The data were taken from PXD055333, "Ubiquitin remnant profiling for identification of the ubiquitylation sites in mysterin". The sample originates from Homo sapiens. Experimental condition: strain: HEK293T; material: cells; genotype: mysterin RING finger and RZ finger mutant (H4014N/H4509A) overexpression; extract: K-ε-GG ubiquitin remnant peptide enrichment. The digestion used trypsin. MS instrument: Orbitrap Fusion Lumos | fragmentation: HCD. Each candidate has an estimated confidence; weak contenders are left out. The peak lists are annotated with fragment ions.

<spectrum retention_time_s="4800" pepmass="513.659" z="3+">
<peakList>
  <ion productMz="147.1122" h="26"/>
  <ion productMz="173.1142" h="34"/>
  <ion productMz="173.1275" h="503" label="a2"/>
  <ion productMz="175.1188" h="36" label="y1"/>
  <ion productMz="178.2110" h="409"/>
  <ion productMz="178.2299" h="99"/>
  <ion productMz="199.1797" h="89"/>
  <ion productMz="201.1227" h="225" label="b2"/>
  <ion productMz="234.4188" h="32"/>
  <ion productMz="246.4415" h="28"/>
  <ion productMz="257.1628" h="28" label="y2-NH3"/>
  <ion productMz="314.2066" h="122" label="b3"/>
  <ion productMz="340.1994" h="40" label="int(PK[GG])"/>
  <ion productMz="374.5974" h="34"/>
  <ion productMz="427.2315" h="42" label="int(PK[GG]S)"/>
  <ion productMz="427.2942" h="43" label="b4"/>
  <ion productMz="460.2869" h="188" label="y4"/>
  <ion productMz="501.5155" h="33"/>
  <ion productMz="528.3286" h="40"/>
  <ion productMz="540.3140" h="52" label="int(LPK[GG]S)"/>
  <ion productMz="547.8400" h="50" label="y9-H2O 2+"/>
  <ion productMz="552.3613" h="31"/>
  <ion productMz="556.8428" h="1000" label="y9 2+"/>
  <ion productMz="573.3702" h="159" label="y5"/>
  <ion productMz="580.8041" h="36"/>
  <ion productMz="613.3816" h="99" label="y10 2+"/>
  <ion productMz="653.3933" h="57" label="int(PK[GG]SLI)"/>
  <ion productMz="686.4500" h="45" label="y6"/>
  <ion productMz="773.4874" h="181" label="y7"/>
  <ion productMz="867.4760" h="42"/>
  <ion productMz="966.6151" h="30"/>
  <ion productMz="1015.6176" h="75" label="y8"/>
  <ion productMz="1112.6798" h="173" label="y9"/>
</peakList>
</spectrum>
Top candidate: SIILPK[GG]SLISVVR - 99%
Formula: C70H127N19O19; Matched intensity: 76%; Backbone bonds with an ion: 9 of 12; Observed mass: 1537.955 Da; Order not fixed by the main ion series: S1-I2, S10-V12